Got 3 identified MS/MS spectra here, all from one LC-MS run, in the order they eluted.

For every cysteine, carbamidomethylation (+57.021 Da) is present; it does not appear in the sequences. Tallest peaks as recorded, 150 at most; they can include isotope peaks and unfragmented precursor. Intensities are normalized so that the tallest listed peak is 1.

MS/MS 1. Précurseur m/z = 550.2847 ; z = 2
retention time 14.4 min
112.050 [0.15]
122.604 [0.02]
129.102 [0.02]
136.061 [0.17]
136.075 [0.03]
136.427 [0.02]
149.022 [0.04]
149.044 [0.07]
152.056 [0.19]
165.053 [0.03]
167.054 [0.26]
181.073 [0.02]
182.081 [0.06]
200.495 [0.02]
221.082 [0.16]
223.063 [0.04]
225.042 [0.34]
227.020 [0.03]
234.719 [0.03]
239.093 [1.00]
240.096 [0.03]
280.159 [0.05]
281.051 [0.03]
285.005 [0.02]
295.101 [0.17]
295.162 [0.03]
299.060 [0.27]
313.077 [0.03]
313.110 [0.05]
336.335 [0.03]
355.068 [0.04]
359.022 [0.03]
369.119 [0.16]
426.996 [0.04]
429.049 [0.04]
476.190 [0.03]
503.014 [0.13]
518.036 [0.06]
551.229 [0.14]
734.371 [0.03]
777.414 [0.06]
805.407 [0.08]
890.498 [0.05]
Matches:
* RFWPFALY 90%
Calculated mass: 1098.5651 Da | Bonds covered: 3 of 7
Ion assignments:
Imm-Y: 136.075
y(1): 182.081
y(2): 295.162
b(5): 734.371
b(6): 805.407

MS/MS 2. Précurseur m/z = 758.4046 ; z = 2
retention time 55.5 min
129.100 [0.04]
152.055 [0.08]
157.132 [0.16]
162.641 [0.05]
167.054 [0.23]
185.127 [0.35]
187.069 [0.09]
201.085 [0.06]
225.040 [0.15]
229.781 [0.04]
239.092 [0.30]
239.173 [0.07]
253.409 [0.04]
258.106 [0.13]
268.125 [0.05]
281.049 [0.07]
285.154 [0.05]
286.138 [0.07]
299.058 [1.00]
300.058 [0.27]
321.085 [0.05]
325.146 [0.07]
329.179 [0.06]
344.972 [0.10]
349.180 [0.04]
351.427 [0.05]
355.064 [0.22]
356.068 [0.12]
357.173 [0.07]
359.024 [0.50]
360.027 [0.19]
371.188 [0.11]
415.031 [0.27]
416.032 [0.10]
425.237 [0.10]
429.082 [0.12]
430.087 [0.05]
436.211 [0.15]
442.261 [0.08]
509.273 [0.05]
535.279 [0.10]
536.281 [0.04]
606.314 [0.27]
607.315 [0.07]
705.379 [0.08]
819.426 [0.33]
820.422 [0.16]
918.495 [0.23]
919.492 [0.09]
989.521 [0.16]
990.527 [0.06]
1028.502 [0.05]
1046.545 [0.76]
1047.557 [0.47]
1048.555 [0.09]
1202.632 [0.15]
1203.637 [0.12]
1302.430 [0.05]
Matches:
* EGALRATLQGCLAR 90%
Calculated mass: 1514.7987 Da | Bonds covered: 3 of 13
Ion assignments:
b(2): 187.069
b(3): 258.106
b(4): 371.188
b(5)-18: 509.273

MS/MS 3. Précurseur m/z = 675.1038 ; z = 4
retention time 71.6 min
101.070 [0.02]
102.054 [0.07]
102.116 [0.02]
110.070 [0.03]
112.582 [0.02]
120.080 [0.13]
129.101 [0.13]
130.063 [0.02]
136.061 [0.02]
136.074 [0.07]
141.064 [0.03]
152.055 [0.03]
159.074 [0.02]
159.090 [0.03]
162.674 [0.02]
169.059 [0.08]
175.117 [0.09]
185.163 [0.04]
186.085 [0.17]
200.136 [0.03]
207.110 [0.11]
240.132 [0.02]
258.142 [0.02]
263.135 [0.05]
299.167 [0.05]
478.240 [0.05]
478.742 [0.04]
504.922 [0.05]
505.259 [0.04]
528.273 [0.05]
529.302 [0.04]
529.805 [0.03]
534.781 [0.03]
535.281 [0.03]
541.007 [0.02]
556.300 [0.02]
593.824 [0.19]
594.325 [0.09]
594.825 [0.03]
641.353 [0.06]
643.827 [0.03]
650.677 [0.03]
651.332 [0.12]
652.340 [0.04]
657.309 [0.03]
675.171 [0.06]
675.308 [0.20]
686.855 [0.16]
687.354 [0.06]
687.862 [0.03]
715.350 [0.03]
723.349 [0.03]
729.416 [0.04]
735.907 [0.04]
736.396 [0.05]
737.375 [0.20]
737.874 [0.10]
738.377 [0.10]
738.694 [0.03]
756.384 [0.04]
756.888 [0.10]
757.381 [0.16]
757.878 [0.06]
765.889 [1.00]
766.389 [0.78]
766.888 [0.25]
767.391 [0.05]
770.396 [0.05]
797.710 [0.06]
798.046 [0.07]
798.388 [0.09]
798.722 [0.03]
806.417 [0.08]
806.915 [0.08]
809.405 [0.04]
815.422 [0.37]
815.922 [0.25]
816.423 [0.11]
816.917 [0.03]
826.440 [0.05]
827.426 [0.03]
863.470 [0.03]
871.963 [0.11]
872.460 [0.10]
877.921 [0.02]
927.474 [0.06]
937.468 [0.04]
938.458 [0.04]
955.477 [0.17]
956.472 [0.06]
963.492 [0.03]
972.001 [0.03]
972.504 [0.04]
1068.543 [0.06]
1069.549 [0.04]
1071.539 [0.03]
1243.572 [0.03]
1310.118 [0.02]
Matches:
* ANLEKAQSELLGAADEATRAEIQIR 90%
Calculated mass: 2696.4093 Da | Bonds covered: 10 of 24
Ion assignments:
Imm-Q: 101.070
Imm-E: 102.054
b(2)-17: 169.059
y(1): 175.117
b(2): 186.085
b(3): 299.167
y(9)^2: 529.302
y(9)^2 13C: 529.805
b(5): 556.300
y(10)^2: 593.824
y(10)^2 13C: 594.325
y(10)^2 13C2: 594.825
y(5)-17: 641.353
y(11)^2: 651.332
y(12)^2: 686.855
y(12)^2 13C: 687.354
y(6): 729.416
b(7)-18: 737.375
b(7)-18 13C: 738.377
b(15)^2: 756.384
y(18)-17^2: 963.492
y(18)^2: 972.001
y(18)^2 13C: 972.504
y(20)^2: 1071.539

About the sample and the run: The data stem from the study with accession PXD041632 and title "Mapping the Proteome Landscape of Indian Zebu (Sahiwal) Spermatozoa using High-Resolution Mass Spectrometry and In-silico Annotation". Taxonomy: Bos taurus. Sample conditions: strain: Sahiwal; material: spermatozoa. Digestion enzyme: trypsin. Acquisition was done on maXis.